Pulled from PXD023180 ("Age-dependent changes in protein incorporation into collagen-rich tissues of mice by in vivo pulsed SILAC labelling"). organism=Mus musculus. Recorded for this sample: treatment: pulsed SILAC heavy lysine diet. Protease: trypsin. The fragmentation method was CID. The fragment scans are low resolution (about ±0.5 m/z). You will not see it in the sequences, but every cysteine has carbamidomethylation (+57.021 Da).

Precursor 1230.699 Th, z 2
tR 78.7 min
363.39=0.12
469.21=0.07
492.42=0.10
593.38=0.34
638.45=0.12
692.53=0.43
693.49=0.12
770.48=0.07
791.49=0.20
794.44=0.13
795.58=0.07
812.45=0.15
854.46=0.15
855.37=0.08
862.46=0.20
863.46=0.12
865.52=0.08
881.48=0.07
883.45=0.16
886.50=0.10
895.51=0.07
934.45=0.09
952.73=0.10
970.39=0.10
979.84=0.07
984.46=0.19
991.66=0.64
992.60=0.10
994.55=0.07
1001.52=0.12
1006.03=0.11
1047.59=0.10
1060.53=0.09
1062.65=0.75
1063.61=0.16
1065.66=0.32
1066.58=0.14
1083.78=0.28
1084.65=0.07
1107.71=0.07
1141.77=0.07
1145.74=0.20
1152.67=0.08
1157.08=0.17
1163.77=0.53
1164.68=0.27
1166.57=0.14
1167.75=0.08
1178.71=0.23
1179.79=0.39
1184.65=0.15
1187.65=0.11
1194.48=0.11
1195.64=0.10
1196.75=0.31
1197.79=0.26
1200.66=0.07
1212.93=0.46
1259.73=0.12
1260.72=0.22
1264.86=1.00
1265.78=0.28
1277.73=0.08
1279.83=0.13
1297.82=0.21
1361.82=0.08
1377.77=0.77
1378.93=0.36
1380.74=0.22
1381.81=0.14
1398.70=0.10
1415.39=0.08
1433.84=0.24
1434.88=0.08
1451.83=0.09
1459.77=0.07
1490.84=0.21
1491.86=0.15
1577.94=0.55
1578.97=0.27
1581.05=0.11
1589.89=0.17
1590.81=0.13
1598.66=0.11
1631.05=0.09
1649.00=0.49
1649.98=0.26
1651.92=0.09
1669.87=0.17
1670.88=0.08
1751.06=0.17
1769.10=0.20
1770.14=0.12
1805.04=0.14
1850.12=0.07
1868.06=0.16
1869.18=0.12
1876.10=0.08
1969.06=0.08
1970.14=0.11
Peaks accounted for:
363.39 y3
492.42 y4
593.38 y5
692.53 y6
791.49 y7
862.46 y8
991.66 y9
1062.65 y10
1163.77 y11
1264.86 y12
1377.77 y13
1490.84 y14
1577.94 y15
1649.00 y16
1805.04 y18
1876.10 y19
812.45 b9
883.45 b10
1083.78 b12
1196.75 b13
1297.82 b14
1669.87 b18
1769.10 b19
1868.06 b20
1969.06 b21
1145.74 y11-18
1631.05 y16-18
638.45 b7-18
794.44 b9-18
865.52 b10-18
1065.66 b12-18
1178.71 b13-18
1279.83 b14-18
1380.74 b15-18
1451.83 b16-18
1651.92 b18-18
1751.06 b19-18
1850.12 b20-18
693.49 y6 M+1
795.58 b9-18 M+1
863.46 y8 M+1
992.60 y9 M+1
1063.61 y10 M+1
1066.58 b12-18 M+1
1084.65 b12 M+1
1164.68 y11 M+1
1197.79 b13 M+1
1265.78 y12 M+1
1378.93 y13 M+1
1381.81 b15-18 M+1
1491.86 y14 M+1
1578.97 y15 M+1
1649.98 y16 M+1
1670.88 b18 M+1
1770.14 b19 M+1
1869.18 b20 M+1
1970.14 b21 M+1
Peptide: TALLDAAGVASLLTTAEAVVTEIPK[Label:13C(6)] (confidence 99%)
Formula: C103[13C]6H188N26O37 | Source protein: 60 kDa heat shock protein, mitochondrial (Hspd1, P63038) | Position in protein: 527-551 | Taxon: Mus musculus | Observed mass: 2459.383 Da